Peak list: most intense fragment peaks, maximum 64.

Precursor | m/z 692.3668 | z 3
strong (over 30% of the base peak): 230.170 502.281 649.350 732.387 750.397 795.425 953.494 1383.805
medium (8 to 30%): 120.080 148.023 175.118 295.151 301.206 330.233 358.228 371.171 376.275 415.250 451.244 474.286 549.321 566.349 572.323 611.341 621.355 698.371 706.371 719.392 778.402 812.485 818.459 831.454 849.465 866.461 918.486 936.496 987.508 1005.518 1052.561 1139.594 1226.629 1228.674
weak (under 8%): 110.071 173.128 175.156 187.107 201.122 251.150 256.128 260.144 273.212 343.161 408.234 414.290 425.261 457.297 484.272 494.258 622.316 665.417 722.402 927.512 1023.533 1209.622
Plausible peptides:
1. [TMT6plex]-ANSFTVSSVSAPSWLHR	very strong
PTMs: a TMT 6/10/11-plex tag on the N-terminus
Chemical formula: C90[13C]4H144N25[15N]O27
Calculated mass: 2074.0799 Da
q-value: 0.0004
From protein: Vigilin (Hdlbp, Q8VDJ3)
Residues: 361-377
Taxon: Mus musculus
Neutral mass: 2074.079 Da
Stretches of unproven order: L15-H16
What each peak is:
  175.118 y1
  425.261 y3
  611.341 y4
  698.371 y5
  795.425 y6
  866.461 y7
  953.494 y8
  1052.561 y9
  1139.594 y10
  1226.629 y11
  301.206 b1
  415.250 b2
  502.281 b3
  649.350 b4
  750.397 b5
  849.465 b6
  936.496 b7
  1023.533 b8
  1209.622 b10
  295.151 y2-NH3
  408.234 y3-NH3
  778.402 y6-NH3
  484.272 b3-H2O
  732.387 b5-H2O
  831.454 b6-H2O
  918.486 b7-H2O
  1005.518 b8-H2O
  273.212 a1
  474.286 a3
  621.355 a4
  722.402 a5
  173.128 internal TV-CO
  187.107 internal VS
  201.122 internal TV
  251.150 internal LH
  256.128 internal SAP
  343.161 internal SAPS
  371.171 internal PSW
  110.071 immonium H
  120.080 immonium F
  230.170 intact tag

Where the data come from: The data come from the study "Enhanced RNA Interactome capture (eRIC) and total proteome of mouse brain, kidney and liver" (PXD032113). In terms of species, the sample is from Mus musculus. Recorded for this sample: strain: C57BL/6J; genotype: wild type. The peptides result from digestion with trypsin. Mass spectrometer: Orbitrap Fusion Lumos.